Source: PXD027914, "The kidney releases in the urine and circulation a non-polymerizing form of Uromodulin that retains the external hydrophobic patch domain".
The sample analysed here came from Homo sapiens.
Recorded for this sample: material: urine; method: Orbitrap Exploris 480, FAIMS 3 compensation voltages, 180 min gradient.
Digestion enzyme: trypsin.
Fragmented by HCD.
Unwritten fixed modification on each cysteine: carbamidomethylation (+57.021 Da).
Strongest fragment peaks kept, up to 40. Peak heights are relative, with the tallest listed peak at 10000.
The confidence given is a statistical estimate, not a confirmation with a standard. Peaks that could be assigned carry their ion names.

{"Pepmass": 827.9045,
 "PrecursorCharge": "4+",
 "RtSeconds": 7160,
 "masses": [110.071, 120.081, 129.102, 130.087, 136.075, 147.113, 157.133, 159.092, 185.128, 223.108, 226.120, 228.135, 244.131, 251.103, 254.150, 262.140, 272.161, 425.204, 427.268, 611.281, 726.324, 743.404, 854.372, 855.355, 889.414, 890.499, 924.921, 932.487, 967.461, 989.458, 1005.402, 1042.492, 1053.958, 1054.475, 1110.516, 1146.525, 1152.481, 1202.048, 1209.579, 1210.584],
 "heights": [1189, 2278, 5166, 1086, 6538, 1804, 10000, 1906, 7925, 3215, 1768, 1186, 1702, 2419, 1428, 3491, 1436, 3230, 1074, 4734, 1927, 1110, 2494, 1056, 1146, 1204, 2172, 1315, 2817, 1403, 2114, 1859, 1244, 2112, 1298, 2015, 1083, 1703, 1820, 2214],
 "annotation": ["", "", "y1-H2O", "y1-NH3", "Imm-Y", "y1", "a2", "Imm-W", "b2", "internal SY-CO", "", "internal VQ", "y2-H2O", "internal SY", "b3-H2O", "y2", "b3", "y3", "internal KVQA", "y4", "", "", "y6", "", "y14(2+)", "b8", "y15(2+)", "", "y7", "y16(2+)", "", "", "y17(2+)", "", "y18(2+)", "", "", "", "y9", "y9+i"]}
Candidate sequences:
#1 LASYLDKVQALEEAN[Ammonia-loss]NDLENKIQDWYDK 30%
#2 LASYLDKVQALEEANN[Ammonia-loss]DLENKIQDWYDK 30%
#3 LASYLDKVQALEEANNDLEN[Ammonia-loss]KIQDWYDK 5%
#4 another sequence or form 35%
The doubt is over which residue is modified.